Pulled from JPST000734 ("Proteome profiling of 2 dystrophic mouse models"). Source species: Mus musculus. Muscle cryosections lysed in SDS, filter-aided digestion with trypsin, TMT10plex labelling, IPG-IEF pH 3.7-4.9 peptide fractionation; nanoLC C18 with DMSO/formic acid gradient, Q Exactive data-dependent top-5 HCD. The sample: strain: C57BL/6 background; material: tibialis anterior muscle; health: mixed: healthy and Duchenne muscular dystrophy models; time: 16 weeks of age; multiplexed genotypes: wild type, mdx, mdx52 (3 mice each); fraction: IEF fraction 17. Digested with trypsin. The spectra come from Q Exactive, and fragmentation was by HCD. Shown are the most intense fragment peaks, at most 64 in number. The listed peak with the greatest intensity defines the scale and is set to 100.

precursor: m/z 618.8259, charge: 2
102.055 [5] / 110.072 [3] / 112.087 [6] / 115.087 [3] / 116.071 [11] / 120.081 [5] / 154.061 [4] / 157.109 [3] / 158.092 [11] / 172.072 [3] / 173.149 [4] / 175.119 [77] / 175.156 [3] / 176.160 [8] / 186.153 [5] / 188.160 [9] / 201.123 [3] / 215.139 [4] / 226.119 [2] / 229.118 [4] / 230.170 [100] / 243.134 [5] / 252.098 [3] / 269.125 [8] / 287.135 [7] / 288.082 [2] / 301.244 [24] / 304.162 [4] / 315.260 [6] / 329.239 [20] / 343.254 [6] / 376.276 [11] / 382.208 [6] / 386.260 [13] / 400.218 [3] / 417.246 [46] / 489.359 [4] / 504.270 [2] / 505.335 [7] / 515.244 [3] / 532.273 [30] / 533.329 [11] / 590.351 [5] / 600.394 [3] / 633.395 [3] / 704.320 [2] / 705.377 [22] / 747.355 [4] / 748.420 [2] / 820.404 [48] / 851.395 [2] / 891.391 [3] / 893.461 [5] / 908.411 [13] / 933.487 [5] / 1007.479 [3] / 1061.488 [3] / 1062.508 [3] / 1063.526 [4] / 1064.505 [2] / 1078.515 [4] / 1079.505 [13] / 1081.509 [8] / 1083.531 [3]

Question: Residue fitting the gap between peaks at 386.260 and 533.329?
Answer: A gap of 147.069 fits phenylalanine (F), residue mass 147.068.

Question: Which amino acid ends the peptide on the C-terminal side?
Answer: Arginine (R).

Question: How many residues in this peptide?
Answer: Its length is 9 residues.

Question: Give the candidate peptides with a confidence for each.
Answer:
1) (+229.16)-VGFGN(+0.98)DLER [99%]

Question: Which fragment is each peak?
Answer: y1 at 175.119, y2 at 304.162, y3 at 417.246, y4 at 532.273, y6 at 704.320, y7 at 851.395, y8 at 908.411, b1 at 329.239, b2 at 386.260, b3 at 533.329, b4 at 590.351, b5 at 705.377, b6 at 820.404, b7 at 933.487, y1-H2O at 157.109, y1-NH3 at 158.092, y2-NH3 at 287.135, y3-NH3 at 400.218, y4-NH3 at 515.244, y8-NH3 at 891.391, a1 at 301.244, a3 at 505.335, DL-CO internal at 201.123, LE-CO internal at 215.139, DL internal at 229.118, LE internal at 243.134, GN(+0.98)D internal at 288.082, imm. E at 102.055, imm. R-NH3 at 112.087, imm. F at 120.081, intact tag at 230.170

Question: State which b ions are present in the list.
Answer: b1, b2, b3, b4, b5, b6 and b7.